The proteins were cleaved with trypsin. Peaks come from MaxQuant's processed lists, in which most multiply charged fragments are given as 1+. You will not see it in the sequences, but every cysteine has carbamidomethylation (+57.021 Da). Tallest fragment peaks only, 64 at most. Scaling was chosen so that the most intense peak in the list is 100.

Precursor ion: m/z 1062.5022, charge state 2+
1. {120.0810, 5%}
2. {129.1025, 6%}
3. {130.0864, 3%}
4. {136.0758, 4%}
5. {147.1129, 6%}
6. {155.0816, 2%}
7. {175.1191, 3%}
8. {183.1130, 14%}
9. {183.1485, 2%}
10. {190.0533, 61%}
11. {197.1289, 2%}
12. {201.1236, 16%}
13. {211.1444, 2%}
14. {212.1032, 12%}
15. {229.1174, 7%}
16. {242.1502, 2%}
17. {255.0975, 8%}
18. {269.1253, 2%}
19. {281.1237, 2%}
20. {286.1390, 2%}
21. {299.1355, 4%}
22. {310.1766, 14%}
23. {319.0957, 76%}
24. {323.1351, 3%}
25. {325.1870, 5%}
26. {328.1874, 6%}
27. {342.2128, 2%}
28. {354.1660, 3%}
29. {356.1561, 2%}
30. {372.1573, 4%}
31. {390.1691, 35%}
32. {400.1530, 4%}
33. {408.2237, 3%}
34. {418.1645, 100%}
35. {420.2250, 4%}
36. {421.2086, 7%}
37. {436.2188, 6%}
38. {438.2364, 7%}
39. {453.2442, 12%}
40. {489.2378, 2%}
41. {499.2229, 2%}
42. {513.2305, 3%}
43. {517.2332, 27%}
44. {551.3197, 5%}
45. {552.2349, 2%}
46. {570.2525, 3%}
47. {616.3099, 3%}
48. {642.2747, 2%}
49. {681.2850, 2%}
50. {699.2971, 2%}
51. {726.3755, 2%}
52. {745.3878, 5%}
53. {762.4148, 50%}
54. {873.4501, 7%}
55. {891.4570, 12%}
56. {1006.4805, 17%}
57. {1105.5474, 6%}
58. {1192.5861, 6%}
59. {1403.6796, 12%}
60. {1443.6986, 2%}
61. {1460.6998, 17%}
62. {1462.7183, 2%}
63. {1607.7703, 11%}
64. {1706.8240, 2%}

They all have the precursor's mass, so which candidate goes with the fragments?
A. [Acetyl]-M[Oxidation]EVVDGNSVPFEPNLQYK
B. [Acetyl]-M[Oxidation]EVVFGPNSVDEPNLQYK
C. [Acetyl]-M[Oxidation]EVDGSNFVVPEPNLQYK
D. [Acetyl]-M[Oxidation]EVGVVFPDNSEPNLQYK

B.

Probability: 0.99
Annotated peaks: 120.0810 -> imm(F), 129.1025 -> y1-H2O, 130.0864 -> y1-NH3, 136.0758 -> imm(Y), 147.1129 -> y1, 155.0816 -> int. GP, 190.0533 -> b1, 201.1236 -> int. EV-CO, 212.1032 -> int. PN, 229.1174 -> int. EV, 242.1502 -> int. LQ, 255.0975 -> b2-CH4SO, 269.1253 -> int. GPN, 281.1237 -> int. PNS-H2O, 299.1355 -> int. PNS, 310.1766 -> y2, 319.0957 -> b2, 325.1870 -> int. PNL, 328.1874 -> int. EVV, 354.1660 -> b3-CH4SO, 356.1561 -> int. GPNS, 390.1691 -> a3, 400.1530 -> b3-H2O, 418.1645 -> b3, 420.2250 -> y3-H2O, 421.2086 -> y3-NH3, 438.2364 -> y3, 453.2442 -> int. PNLQ, 489.2378 -> a4, 499.2229 -> b4-H2O, 513.2305 -> int. PNSVD, 517.2332 -> b4, 551.3197 -> y4, 616.3099 -> int. PNLQY, 642.2747 -> int. PNSVDE, 745.3878 -> y6-NH3, 762.4148 -> y6, 873.4501 -> y7-H2O, 891.4570 -> y7, 1006.4805 -> y8, 1105.5474 -> y9, 1192.5861 -> y10, 1403.6796 -> y12, 1460.6998 -> y13, 1607.7703 -> y14, 1706.8240 -> y15